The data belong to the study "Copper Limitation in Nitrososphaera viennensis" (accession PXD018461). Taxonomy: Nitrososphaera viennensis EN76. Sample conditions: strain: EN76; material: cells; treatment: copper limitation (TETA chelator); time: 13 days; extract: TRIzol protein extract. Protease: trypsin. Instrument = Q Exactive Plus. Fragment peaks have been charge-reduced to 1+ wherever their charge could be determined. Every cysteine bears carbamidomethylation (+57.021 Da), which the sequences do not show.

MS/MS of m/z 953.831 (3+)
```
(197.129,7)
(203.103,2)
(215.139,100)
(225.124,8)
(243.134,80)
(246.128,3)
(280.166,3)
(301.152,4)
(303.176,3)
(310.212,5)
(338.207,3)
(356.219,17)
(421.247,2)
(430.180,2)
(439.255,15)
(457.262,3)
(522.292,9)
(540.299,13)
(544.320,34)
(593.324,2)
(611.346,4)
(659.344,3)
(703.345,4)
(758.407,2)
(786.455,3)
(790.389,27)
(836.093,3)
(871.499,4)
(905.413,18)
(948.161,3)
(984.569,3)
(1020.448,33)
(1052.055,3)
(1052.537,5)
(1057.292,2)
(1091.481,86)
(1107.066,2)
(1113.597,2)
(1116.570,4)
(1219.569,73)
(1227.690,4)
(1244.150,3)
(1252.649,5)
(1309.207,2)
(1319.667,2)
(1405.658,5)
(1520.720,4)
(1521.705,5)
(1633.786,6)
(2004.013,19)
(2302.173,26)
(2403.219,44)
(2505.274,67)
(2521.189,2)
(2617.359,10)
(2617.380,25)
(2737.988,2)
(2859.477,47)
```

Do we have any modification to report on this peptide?
No, there is none to report.

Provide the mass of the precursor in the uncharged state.
The neutral mass is 2858.471 Da, from (m/z − 1.00728) × 3.

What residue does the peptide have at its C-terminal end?
Arginine [R].

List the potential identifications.
EIITTAQVKEILDSVKADDMDQIQR
Probability: 99%

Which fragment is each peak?
m/z 303.176: y_2
m/z 544.320: y_4
m/z 659.344: y_5
m/z 790.389: y_6
m/z 905.413: y_7
m/z 1020.448: y_8
m/z 1091.481: y_9
m/z 1219.569: y_10
m/z 1405.658: y_12
m/z 703.345: y_12++
m/z 1520.720: y_13
m/z 1633.786: y_14
m/z 2004.013: y_17
m/z 1052.055: y_18++
m/z 2302.173: y_20
m/z 2403.219: y_21
m/z 1252.649: y_22++
m/z 2617.359: y_23
m/z 243.134: b_2
m/z 356.219: b_3
m/z 457.262: b_4
m/z 984.569: b_9
m/z 1113.597: b_10
m/z 1107.066: y_19-H2O++
m/z 225.124: b_2-H2O
m/z 338.207: b_3-H2O
m/z 439.255: b_4-H2O
m/z 540.299: b_5-H2O
m/z 611.346: b_6-H2O
m/z 215.139: a_2
m/z 948.161: p-NH3+++
m/z 2859.477: p
m/z 203.103: TT internal
m/z 301.152: TAQ internal

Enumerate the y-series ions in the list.
y2, y4, y5, y6, y7, y8, y9, y10, y12, y13, y14, y17, y18, y20, y21, y22 and y23.

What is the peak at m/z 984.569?
For m/z 984.569, the assignment is b_9: the first 9 residues (EIITTAQVK), charge 1+.